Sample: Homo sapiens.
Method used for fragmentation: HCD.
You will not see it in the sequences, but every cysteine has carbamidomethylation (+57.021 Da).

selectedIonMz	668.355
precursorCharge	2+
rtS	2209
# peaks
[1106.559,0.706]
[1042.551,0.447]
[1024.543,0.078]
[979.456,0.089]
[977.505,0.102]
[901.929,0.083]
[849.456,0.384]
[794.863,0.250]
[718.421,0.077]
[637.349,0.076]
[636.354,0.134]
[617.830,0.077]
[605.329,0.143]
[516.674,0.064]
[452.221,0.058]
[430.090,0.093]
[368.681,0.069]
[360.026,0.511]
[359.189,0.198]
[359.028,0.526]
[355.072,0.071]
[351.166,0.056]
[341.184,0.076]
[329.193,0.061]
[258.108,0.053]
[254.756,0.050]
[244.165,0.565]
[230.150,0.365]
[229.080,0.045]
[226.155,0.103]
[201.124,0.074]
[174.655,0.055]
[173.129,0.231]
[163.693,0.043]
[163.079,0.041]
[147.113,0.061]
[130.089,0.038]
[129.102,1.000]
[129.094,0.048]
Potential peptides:
  TKEQMLTM(ox)LPK	0.99
Modifications: oxidation on M8
Elemental formula: C57H102N14O18S2
Theoretical neutral mass: 1334.6938 Da
Cleavages seen: 9 of 10
Taxon: Homo sapiens
Precursor neutral mass: 1334.695 Da
Order taken from the database: T7-M8
Marked peaks: 129.102 [y1-H2O], 130.089 [y1-NH3], 147.113 [y1], 226.155 [y2-H2O], 230.150 [b2], 244.165 [y2], 258.108 [internal EQ], 341.184 [b3-H2O], 359.189 [b3], 605.329 [y5], 617.830 [y10++], 636.354 [p-CH4SO++], 718.421 [y6], 849.456 [y7], 977.505 [y8], 979.456 [b8], 1106.559 [y9]